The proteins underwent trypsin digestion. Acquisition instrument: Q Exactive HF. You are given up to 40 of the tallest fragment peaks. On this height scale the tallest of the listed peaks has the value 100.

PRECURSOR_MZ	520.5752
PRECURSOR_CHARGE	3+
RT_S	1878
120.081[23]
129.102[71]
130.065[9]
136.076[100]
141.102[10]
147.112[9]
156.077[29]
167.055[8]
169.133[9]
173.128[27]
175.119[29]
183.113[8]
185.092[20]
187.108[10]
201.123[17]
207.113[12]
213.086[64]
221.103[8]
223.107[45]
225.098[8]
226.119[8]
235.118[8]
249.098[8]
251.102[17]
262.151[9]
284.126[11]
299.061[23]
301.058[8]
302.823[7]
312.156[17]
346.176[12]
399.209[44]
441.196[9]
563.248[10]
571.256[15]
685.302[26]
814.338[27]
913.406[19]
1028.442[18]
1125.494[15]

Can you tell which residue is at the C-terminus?
Arginine, R.

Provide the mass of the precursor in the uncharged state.
1558.704 Da, i.e. (m/z − 1.00728) × 3.

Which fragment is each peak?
{"Imm-Y": 136.076, "a2": 173.128, "y1": 175.119, "b2-H2O": 183.113, "PD-CO internal": 185.092, "b2": 201.123, "PD internal": 213.086, "SY-CO internal": 223.107, "HS internal": 225.098, "SY internal": 251.102, "y2": 262.151, "APD internal": 284.126, "PDV internal": 312.156, "b3-H2O": 346.176, "y3": 399.209, "PDVE internal": 441.196, "y10²⁺": 563.248, "y5": 571.256, "y6": 685.302, "y7": 814.338, "y8": 913.406, "y9": 1028.442, "y10": 1125.494}

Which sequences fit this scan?
ISYAPDVENGDHSR (very strong, 99%)

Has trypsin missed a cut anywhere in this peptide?
Zero missed sites.